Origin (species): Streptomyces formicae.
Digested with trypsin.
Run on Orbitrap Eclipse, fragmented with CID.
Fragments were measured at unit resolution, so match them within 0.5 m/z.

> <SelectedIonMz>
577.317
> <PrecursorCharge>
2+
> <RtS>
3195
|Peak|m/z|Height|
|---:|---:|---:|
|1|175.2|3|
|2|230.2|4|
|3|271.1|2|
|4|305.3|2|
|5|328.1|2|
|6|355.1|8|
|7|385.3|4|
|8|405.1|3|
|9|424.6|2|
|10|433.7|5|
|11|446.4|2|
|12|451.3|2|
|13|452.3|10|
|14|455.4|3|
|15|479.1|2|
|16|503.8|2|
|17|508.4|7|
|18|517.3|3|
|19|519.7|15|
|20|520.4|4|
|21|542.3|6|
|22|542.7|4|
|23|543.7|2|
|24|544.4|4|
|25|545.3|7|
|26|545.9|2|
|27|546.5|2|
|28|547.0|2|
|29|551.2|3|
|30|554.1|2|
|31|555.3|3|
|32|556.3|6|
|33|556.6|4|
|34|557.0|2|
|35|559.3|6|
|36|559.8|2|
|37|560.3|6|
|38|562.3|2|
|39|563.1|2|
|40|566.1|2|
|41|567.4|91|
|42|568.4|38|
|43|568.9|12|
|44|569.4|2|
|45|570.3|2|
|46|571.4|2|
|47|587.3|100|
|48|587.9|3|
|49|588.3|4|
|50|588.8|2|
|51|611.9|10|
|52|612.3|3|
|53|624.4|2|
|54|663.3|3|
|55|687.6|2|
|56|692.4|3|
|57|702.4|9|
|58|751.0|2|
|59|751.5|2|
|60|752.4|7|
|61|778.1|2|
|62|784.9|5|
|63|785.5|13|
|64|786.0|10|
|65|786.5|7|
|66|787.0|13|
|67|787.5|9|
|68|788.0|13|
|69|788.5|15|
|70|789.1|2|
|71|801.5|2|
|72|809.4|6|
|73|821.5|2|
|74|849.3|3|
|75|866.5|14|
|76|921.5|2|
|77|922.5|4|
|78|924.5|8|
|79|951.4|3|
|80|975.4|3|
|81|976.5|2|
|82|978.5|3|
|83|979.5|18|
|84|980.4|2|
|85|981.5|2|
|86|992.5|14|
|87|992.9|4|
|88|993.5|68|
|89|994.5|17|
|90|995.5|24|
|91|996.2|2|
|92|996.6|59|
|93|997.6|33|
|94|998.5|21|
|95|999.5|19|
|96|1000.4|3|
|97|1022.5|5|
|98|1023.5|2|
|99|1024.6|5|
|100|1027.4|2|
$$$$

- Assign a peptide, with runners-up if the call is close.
  1. (tmtpro)-FDGQGGLR - 99%

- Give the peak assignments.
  {"y1": 175.2, "y6": 587.3, "y7": 702.4, "b1": 452.3, "b2": 567.4, "b4": 752.4, "b5": 809.4, "b6": 866.5, "b7": 979.5, "y4-NH3": 385.3, "b7 isotope": 980.4}

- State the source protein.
  ATP-grasp domain-containing protein (KY5_4565, A0A291QDP5), residues 262 to 269.